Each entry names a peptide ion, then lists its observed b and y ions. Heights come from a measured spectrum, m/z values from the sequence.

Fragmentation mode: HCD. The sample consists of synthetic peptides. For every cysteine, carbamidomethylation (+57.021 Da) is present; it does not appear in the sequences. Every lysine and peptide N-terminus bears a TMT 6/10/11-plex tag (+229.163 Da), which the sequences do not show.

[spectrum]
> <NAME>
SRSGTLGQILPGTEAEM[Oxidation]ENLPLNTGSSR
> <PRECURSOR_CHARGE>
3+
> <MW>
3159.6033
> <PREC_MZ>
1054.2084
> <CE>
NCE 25
Mass	rel. int.	Annotation
565.3300	20	b9^2
621.8720	100	b10^2
831.4319	60	y8
959.9442	60	y18^2
1109.0546	20	b19^2
1165.5966	80	b20^2
1242.7367	40	b10

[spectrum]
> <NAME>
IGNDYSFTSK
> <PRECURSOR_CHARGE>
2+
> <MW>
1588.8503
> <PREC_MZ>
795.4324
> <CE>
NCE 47
Mass	rel. int.	Annotation
343.2543	58	b1
376.2757	45	y1
400.2757	28	b2
463.3078	36	y2
514.3187	25	b3
564.3555	21	y3
629.3456	100	b4
711.4238	7	y4
792.4089	11	b5
798.4559	6	y5
879.4410	10	b6
961.5192	3	y6
1026.5094	2	b7

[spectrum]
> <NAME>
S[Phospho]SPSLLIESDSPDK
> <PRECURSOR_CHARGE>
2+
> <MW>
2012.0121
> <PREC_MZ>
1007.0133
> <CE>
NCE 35
Mass	rel. int.	Annotation
376.2757	100	y1
397.1686	25	b1
484.2006	6	b2
491.3027	5	y2
581.2534	1	b3
588.3555	41	y3
668.2854	1	b4
675.3875	75	y4
781.3694	4	b5
790.4144	8	y5
877.4465	19	y6
894.4535	7	b6
1007.5376	46	b7
1119.5731	14	y8
1136.5802	2	b8
1232.6571	10	y9
1338.6392	3	b10
1345.7412	4	y10
1432.7733	1	y11
1529.8260	8	y12
1616.8580	3	y13

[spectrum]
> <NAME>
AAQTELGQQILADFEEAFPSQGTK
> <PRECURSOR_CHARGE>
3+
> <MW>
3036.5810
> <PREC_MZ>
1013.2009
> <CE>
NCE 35
Mass	rel. int.	Annotation
301.2073	3	b1
372.2444	3	b2
376.2757	15	y1
423.7478	9	y6^2
477.3234	6	y2
497.2820	5	y7^2
500.3030	8	b3
534.3448	21	y3
601.3507	5	b4
662.4034	10	y4
730.3933	34	b5
749.4355	10	y5
843.4774	32	b6
846.4882	100	y6
900.4988	16	b7
993.5566	24	y7
1028.5574	20	b8
1064.5938	10	y8
1156.6160	27	b9
1193.6364	7	y9
1269.7001	20	b10
1322.6790	5	y10
1382.7841	13	b11
1453.8212	6	b12
1469.7474	2	y11
1568.8481	6	b13
1584.7743	3	y12
1655.8114	2	y13
1768.8955	1	y14

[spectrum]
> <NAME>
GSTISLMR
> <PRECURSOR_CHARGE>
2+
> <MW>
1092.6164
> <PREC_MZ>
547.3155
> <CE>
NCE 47
Mass	rel. int.	Annotation
175.1190	100	y1
287.1917	8	b1
306.1594	9	y2
374.2237	15	b2
419.2435	5	y3
475.2714	53	b3
506.2755	7	y4
588.3555	31	b4
619.3596	3	y5
675.3875	41	b5
788.4716	4	b6
807.4393	2	y7

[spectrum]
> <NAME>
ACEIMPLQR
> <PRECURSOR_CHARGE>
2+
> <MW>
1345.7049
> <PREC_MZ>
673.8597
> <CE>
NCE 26
Mass	rel. int.	Annotation
175.1190	62	y1
301.2073	38	b1
461.2380	8	b2
513.3143	31	y4
590.2806	31	b3
644.3549	15	y5
703.3646	38	b4
757.4389	38	y6
834.4051	100	b5
886.4815	15	y7
1044.5420	23	b7
1046.5122	46	y8
1172.6005	46	b8

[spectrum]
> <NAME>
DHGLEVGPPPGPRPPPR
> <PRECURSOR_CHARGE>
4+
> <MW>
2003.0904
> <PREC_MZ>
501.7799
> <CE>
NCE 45
Mass	rel. int.	Annotation
175.1190	18	y1
241.6317	100	b2^2
270.1424	57	b3^2
272.1717	3	y2
324.1909	1	y9^3
326.6844	12	b4^2
345.1971	48	b1
360.2192	2	y6^2
369.2245	4	y3
388.7299	2	y7^2
391.2057	17	b5^2
437.2563	15	y8^2
466.2773	26	y4
469.2507	2	b7^2
482.2561	21	b2
485.7827	32	y9^2
534.3091	13	y10^2
539.2775	77	b3
562.8198	26	y11^2
612.3540	9	y12^2
652.3616	12	b4
676.8753	4	y13^2
719.4311	1	y6
781.4042	6	b5
873.5054	6	y8
937.4941	2	b7
970.5581	5	y9

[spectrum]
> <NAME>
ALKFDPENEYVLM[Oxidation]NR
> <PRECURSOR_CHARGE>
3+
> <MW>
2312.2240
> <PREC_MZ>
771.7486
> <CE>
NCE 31
Mass	rel. int.	Annotation
175.1190	1	y1
301.2073	1	b1
386.2783	1	b3^2
459.8125	1	b4^2
517.3259	100	b5^2
630.3737	2	b7^2
687.3951	1	b8^2
751.9164	3	b9^2
833.4481	3	b10^2
882.9822	2	b11^2
939.5243	1	b12^2
1033.6447	2	b5
1054.4987	1	y8
1070.0635	1	b14^2
1280.5940	20	y10

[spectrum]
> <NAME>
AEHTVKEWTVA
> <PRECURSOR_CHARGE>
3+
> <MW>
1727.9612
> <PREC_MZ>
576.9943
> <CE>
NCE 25
Mass	rel. int.	Annotation
189.1234	39	y2
284.1581	26	b3^2
290.1711	19	y3
301.2073	6	b1
334.6819	61	b4^2
384.2161	16	b5^2
430.2499	16	b2
476.2504	10	y4
562.8450	100	b6^2
567.3088	39	b3
627.3663	94	b7^2
720.4060	48	b8^2
770.9298	45	b9^2
962.5508	32	y6
1061.6193	6	y7

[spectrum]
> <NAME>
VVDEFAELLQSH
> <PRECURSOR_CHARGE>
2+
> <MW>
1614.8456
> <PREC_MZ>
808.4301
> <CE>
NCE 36
Mass	rel. int.	Annotation
156.0768	100	y1
243.1088	66	y2
329.2386	20	b1
371.1674	10	y3
428.3070	10	b2
484.2514	7	y4
543.3340	21	b3
597.3355	3	y5
672.3766	20	b4
819.4450	20	b5
890.4821	19	b6
1019.5247	48	b7
1132.6088	23	b8
1245.6929	8	b9
1373.7513	2	b10

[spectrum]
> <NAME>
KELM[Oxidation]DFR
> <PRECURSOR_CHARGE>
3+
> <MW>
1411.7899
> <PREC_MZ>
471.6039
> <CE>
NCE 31
Mass	rel. int.	Annotation
175.1190	6	y1
294.2177	1	b1^2
322.1874	100	y2
358.7390	6	b2^2
415.2810	4	b3^2
488.7987	1	b4^2
546.3122	55	b5^2
619.8464	3	b6^2